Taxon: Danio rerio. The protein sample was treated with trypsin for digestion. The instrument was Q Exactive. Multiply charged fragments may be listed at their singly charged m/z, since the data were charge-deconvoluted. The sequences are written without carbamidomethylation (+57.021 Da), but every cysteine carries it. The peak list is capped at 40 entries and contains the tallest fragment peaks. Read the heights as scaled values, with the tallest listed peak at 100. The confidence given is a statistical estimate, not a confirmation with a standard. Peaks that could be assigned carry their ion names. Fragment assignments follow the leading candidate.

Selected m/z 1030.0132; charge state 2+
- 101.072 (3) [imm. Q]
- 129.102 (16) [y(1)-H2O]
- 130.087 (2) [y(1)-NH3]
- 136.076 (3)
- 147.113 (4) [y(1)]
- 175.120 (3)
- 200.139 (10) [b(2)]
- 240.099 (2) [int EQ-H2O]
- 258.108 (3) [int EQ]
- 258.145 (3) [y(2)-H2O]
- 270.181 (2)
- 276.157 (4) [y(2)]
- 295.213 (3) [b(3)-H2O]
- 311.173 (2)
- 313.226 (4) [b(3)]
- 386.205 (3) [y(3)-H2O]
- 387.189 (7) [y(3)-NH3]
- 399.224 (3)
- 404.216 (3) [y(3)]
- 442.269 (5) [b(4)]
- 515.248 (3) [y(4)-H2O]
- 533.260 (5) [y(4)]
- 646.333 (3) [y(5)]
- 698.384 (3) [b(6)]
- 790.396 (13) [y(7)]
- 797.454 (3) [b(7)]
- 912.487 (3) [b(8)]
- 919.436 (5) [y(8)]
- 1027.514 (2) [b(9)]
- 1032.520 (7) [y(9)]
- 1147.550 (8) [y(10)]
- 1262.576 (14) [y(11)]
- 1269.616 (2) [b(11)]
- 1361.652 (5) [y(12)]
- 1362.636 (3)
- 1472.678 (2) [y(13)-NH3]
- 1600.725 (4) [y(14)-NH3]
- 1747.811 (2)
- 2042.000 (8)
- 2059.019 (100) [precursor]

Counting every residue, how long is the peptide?
Its length is 18 residues.

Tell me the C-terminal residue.
K = lysine.

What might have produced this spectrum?
AKLEQQVDDLEGSLEQEK (very strong)